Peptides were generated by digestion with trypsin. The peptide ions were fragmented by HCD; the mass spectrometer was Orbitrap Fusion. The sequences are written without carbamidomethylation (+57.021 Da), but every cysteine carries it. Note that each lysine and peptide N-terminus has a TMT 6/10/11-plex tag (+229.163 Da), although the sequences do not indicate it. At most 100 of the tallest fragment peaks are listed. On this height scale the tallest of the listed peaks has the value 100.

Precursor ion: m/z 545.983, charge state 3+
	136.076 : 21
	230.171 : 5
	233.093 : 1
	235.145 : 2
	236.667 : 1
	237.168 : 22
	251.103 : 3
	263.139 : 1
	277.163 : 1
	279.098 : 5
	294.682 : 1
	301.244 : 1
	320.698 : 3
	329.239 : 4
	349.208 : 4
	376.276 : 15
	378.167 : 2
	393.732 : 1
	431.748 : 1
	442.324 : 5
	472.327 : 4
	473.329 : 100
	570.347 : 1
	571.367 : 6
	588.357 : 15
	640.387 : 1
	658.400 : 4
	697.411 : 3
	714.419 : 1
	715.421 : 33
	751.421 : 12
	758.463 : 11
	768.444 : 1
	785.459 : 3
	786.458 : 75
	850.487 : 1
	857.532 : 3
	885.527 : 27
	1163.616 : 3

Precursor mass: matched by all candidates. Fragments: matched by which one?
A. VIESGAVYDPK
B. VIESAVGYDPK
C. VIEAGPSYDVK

Answer: A (VIESGAVYDPK).

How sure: 0.99
Annotation: {"136.076": "imm. Y", "230.171": "whole tag", "235.145": "internal VY-CO", "237.168": "y2++", "251.103": "internal YD-CO", "263.139": "internal VY", "279.098": "internal YD", "294.682": "y3++", "301.244": "a1", "329.239": "b1", "376.276": "y1", "378.167": "internal VYD", "442.324": "b2", "473.329": "y2", "570.347": "y3-H2O", "571.367": "b3", "588.357": "y3", "640.387": "b4-H2O", "658.400": "b4", "697.411": "b5-H2O", "715.421": "b5", "751.421": "y4", "758.463": "a6", "768.444": "b6-H2O", "786.458": "b6", "850.487": "y5", "857.532": "a7", "885.527": "b7", "1163.616": "b9"}